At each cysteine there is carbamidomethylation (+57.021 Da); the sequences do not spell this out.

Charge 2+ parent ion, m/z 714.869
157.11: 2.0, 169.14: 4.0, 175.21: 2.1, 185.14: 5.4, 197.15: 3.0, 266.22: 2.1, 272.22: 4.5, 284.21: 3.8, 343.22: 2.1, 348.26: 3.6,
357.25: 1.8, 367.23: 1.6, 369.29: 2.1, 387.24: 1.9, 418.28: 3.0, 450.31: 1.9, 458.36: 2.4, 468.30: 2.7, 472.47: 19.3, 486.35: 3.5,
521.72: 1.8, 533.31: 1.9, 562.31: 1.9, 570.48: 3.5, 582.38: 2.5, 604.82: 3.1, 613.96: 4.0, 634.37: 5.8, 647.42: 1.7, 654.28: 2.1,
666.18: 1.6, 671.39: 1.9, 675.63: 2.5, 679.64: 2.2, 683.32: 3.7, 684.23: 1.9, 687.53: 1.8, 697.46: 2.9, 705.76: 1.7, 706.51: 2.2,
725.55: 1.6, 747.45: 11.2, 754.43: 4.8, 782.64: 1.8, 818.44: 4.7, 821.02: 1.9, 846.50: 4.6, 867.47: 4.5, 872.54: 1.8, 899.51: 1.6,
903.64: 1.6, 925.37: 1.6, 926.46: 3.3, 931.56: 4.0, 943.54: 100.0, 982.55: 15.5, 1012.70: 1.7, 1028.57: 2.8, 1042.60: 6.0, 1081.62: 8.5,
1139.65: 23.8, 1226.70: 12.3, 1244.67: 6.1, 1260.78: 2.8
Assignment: TTSPVPVLTDNER, probability 99%
PTMs: none | Cleavages seen: 9 of 12 | Observed mass: 1427.723 Da
Peak labels: {"185.14": "b2-H2O+", "272.22": "b3-H2O+", "369.29": "b4-H2O+", "387.24": "b4+", "418.28": "y3+", "458.36": "a5+", "468.30": "b5-H2O+", "472.47": "y8++", "486.35": "b5+", "533.31": "y4+", "570.48": "y10++", "613.96": "y11++", "634.37": "y5+", "747.45": "y6+", "846.50": "y7+", "926.46": "y8-NH3+", "943.54": "y8+", "1042.60": "y9+", "1139.65": "y10+", "1226.70": "y11+"}

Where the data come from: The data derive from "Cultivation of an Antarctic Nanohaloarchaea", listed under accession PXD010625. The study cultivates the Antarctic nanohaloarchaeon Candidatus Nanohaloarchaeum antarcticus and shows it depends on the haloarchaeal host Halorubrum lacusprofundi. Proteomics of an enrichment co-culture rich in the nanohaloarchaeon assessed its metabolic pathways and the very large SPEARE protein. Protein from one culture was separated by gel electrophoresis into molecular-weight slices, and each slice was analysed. The sample: run type: fraction series; organism: Candidatus Nanohaloarchaeum antarcticus with Halorubrum lacusprofundi (enrichment co-culture); material: cells (whole cell protein extract); extract: SDS-PAGE gel slice, in-gel trypsin digest; fraction: gel slice 52-95 kDa. Proteins were subjected to digestion with trypsin. Data acquired on Orbitrap Fusion Lumos. The fragment scans are low resolution (about ±0.5 m/z).